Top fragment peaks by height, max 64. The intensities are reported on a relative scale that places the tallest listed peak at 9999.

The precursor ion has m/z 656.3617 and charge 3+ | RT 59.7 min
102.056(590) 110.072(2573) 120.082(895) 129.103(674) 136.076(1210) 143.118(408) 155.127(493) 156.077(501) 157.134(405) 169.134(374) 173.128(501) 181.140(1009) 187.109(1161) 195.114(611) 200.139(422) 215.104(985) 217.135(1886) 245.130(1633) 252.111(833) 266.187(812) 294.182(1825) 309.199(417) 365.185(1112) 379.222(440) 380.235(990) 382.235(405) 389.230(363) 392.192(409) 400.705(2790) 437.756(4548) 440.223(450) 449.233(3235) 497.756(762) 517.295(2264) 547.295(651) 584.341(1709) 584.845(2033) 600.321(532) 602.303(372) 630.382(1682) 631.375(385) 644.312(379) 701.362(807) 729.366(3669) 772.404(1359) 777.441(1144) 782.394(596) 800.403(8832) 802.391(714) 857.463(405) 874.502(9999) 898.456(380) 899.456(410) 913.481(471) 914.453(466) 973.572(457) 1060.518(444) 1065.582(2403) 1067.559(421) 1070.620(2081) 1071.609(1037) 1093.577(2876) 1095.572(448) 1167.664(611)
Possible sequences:
1. R[Label:13C(6)]PPENEAPPVPFLHAQR[Label:13C(6)] [0.99]
Precursor error: +2.9 ppm; Share of listed intensity explained: 80%; Bonds covered: 12 of 16; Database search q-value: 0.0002; From protein: GPI-anchor transamidase component PIGT (PIGT, Q969N2); Location: 340-356; Organism: Homo sapiens; Observed mass: 1966.063 Da
Matched peaks:
181.140  y1+ +R[Label:13C(6)]
309.199  y2+ +Q
380.235  y3+ +A
517.295  y4+ +H
630.382  y5+ +L
777.441  y6+ +F
389.230  y6++
874.502  y7+ +P
437.756  y7++
973.572  y8+ +V
1070.620  y9+ +P
1167.664  y10+ +P
584.341  y10++
600.321  b5+
729.366  b6+ +E
365.185  b6++
800.403  b7+ +A
400.705  b7++
449.233  b8++ +P
497.756  b9++ +P
1093.577  b10+ +V
547.295  b10++
782.394  b7-H2O+
392.192  b7-NH3++
440.223  b8-H2O++
772.404  a7+
1065.582  a10+
195.114  int PP
217.135  int PF-CO
245.130  int PF
294.182  int PPV
102.056  immonium E
110.072  immonium H
120.082  immonium F
584.845  y10++ isotope

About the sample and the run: The specimen is from Homo sapiens. The protein sample was treated with trypsin for digestion. The fragmentation method was HCD, and the measurements were made on Q Exactive.